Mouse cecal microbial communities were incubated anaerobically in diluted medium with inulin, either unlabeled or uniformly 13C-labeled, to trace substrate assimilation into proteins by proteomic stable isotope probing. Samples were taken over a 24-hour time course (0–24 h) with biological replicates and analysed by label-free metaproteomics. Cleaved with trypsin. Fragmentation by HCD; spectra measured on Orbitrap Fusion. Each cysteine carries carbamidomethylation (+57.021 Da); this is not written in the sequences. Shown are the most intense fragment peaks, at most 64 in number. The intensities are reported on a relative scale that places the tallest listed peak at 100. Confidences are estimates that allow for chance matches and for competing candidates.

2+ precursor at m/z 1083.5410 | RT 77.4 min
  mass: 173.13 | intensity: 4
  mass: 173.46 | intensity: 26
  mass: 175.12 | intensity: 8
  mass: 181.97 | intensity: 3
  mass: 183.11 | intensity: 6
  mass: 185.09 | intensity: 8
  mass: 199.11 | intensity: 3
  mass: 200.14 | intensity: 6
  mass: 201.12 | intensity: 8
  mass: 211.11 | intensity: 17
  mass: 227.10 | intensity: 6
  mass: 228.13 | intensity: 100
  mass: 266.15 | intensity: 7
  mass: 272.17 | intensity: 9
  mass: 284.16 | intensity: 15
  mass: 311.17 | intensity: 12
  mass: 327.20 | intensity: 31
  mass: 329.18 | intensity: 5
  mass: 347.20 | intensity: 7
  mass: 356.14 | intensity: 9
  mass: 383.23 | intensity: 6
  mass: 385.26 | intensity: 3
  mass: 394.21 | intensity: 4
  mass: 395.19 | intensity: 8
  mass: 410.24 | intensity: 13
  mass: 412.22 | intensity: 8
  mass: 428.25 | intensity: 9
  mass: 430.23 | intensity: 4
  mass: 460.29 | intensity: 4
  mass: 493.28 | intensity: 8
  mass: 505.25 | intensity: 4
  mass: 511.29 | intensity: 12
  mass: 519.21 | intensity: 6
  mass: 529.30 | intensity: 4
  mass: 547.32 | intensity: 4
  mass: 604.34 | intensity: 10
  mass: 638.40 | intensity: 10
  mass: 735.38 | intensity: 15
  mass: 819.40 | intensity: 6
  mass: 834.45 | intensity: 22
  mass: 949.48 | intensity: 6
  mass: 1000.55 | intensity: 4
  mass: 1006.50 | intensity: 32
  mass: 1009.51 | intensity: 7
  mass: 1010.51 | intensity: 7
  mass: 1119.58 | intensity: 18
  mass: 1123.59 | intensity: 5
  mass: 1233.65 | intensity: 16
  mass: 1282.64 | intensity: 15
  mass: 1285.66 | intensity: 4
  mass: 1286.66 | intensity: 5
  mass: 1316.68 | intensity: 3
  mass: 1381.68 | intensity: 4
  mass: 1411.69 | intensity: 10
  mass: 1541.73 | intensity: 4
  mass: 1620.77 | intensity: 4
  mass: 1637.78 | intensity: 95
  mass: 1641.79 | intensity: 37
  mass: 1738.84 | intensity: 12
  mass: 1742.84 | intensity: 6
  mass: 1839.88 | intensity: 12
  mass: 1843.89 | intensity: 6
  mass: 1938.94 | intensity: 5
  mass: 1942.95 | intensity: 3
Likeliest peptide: VQVTTPEEYLGDVMGSITAR
Probability: 99%
Mass error: +0.0 ppm
Explained intensity: 69%
Bond coverage: 16 of 19
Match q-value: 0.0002
Measured neutral mass: 2165.067 Da
Peak identities: 173.13 [internal VT-CO], 175.12 [y1], 183.11 [internal VT-H2O], 199.11 [internal TP], 200.14 [a2], 201.12 [internal VT], 211.11 [b2-NH3], 227.10 [internal PE], 228.13 [b2], 311.17 [internal QVT-H2O], 327.20 [b3], 329.18 [internal QVT], 347.20 [y3], 356.14 [internal PEE], 410.24 [b4-H2O], 428.25 [b4], 430.23 [internal QVTT], 460.29 [y4], 511.29 [b5-H2O], 519.21 [internal PEEY], 529.30 [b5], 547.32 [y5], 604.34 [y6], 735.38 [y7], 819.40 [y15^2+], 834.45 [y8], 949.48 [y9], 1006.50 [y10], 1119.58 [y11], 1282.64 [y12], 1411.69 [y13], 1637.78 [y15], 1738.84 [y16], 1839.88 [y17], 1938.94 [y18]